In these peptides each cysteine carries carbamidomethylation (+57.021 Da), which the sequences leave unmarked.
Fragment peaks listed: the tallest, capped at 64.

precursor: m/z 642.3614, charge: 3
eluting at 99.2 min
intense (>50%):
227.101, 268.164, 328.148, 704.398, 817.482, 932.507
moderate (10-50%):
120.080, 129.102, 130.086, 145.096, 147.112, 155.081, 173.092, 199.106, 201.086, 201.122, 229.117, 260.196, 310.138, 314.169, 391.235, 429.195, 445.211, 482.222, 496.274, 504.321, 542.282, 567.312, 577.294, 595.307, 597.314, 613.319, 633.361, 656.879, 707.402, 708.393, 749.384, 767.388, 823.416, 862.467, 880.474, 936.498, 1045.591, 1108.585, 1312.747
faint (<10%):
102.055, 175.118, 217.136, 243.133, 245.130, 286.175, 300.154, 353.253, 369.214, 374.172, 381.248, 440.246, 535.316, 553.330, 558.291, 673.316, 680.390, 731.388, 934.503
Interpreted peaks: 704.398: y6; 932.507: y8; 268.164: b3-H2O; 328.148: int. PET; 227.101: int. PE; 817.482: y7; 147.112: y1; 633.361: y5; 496.274: int. PGLLD; 595.307: b6-H2O; 391.235: y3; 201.122: int. LD-CO; 229.117: int. LD; 173.092: b2; 504.321: y4; 155.081: b2-H2O; 260.196: y2; 767.388: b8; 1045.591: y9; 1312.747: y12; 880.474: b9; 314.169: int. LAE; 445.211: int. AEIM; 482.222: int. PETPG; 130.086: y1-NH3; 310.138: int. PET-H2O; 656.879: y12(2+); 429.195: int. DLAE; 199.106: int. TP; 862.467: b9-H2O; 749.384: b8-H2O; 129.102: y1-H2O; 613.319: b6; 707.402: y13(2+); 201.086: int. AE; 145.096: a2; 1108.585: b11; 374.172: int. EIM; 102.055: immonium E; 243.133: int. EI; 381.248: int. PGLL; 300.154: int. DLA; 245.130: int. IM; 217.136: int. IM-CO; 286.175: b3; 369.214: int. TPGL
First choice: ATLPETPGLLDLAEIMIK (prob. 99%)
Modified residues: none | Chemical formula: C87H149N19O27S | Error: +1.7 ppm | Cleavages seen: 14 of 17 | Neutral mass: 1924.062 Da

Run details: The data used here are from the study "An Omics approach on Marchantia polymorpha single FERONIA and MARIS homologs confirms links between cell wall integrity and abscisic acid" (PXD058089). The sample comes from Marchantia polymorpha. Sample details: run type: fraction series; material: thallus with rhizoids; pooled conditions: Tak-1, Tak-2, Mpfer-1, Mpmri-1; extract: strong cation exchange fractionation; fraction: SCX fraction 8. Proteolysis: trypsin. Spectra from Q Exactive Plus, fragmentation method HCD.